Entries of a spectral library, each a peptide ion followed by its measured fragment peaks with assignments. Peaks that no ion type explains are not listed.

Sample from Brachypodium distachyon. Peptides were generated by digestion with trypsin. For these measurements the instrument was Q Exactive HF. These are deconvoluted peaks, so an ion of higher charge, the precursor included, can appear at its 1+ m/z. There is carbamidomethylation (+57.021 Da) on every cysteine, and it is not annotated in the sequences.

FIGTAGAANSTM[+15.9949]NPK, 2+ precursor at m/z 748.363
120.0810 55 Imm-F
129.0658 2 internal-AG
129.1024 42 y1-18
130.0863 5 y1-17
141.0660 4 internal-GT-18
147.1128 11 y1
159.0761 7 internal-GT
173.0923 3 internal-TA
186.0881 2 internal-AN
200.1027 3 internal-AGA
212.1027 13 internal-NP
226.1547 6 y2-18
230.1128 6 internal-GTA
233.1649 100 a2
234.0922 2 internal-M[+15.9949]N-28
244.1651 17 y2
261.1596 32 b2
262.0855 10 internal-M[+15.9949]N
318.1814 12 b3
341.1801 4 y3-17
358.2081 6 y3
401.2183 7 b4-18
419.2260 4 b4
472.2537 6 b5-18
490.2685 2 b5
505.2411 8 y4
529.2789 3 b6-18
606.2909 9 y5
629.3207 5 y6-64
693.3176 13 y6
743.3664 9 y7-64
807.3664 25 y7
814.4066 14 y8-64
878.4013 33 y8
942.4648 29 y10-64
949.4454 12 y9
1006.4629 50 y10
1013.5065 12 y11-64
1077.5009 14 y11
1171.5717 16 y13-64
1217.5582 4 y13-18
1235.5686 36 y13
Conf.: 99%